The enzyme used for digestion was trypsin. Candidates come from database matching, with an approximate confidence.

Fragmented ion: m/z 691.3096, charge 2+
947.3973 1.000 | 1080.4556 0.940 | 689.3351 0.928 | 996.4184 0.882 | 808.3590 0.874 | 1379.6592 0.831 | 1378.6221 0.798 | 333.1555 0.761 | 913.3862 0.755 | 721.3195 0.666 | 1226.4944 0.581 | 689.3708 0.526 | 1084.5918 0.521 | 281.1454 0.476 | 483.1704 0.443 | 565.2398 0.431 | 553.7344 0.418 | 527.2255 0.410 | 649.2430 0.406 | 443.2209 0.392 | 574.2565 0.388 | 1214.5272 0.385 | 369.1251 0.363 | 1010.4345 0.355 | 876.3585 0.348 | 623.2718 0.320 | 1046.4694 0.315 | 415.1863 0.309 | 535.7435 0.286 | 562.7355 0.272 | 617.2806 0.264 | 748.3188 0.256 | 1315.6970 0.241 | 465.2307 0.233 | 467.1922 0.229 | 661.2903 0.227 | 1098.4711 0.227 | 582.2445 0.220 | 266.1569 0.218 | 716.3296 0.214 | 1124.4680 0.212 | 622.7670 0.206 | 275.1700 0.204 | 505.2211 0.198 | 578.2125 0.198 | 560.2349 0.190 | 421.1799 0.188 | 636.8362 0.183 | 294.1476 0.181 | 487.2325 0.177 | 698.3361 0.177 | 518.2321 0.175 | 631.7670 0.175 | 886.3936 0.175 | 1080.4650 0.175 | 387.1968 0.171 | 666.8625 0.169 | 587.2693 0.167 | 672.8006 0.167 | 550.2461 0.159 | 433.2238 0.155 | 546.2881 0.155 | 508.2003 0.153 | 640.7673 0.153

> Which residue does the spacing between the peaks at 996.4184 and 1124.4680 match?
The observed gap, 128.0496, agrees with the residue mass of glutamine (Q), 128.0586.

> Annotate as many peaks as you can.
y3 +DMR	421.1799
y5 +GS	565.2398
y7 +GV	721.3195
y8 +S	808.3590
y10 +GM	996.4184
y11 +Q	1124.4680
y11++	562.7355
b5	443.2209
b6 +M	574.2565
b7 +S	661.2903
y11-H2O++	553.7344

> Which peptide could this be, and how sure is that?
SGLQGMSGVGSDMR
Confidence: confident, 99%
Other candidates: none

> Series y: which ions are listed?
y3, y5, y7, y8, y10 and y11.

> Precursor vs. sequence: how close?
The m/z calculates to 691.3136, so the error is -5.7 ppm.